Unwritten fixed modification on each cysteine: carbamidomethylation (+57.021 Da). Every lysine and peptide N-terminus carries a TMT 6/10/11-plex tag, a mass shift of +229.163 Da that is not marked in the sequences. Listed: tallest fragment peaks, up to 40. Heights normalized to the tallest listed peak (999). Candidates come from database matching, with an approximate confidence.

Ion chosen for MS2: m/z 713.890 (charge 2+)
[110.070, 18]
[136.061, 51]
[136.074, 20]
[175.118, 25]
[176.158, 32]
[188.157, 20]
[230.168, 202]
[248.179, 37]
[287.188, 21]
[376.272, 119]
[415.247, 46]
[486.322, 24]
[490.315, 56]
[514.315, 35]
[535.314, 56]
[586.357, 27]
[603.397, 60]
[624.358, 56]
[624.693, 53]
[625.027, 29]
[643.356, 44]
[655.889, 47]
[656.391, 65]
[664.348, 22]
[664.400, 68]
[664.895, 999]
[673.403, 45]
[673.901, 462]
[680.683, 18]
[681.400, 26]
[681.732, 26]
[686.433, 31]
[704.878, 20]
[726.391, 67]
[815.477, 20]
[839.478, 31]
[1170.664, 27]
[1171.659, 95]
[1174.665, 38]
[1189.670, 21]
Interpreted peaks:
230.168 whole tag
287.188 b1
376.272 y1
415.247 b2
486.322 a3
490.315 y2
514.315 b3
603.397 y3
643.356 b4
664.895 precursor-H3PO4^2+
686.433 y4-H3PO4
704.878 precursor-H2O^2+
726.391 b5-H3PO4
815.477 y5-H3PO4
839.478 b6-H3PO4
Candidate sequences:
- GQVET(+79.97)INK - confident
Modified residues: phosphorylation on T5
Molecular formula: C53[13C]8H106N13[15N]2O21P
Matched intensity: 56%
Bond coverage: 7 of 7
Measured neutral mass: 1425.765 Da
Stretches of unproven order: none

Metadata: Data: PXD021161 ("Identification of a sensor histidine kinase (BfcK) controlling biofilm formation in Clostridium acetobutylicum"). In terms of species, the sample is from Clostridium acetobutylicum. Recorded for this sample: medium: P2 fermentation medium. For digestion, trypsin was used. For these measurements the instrument was Q Exactive and fragmentation was done by HCD.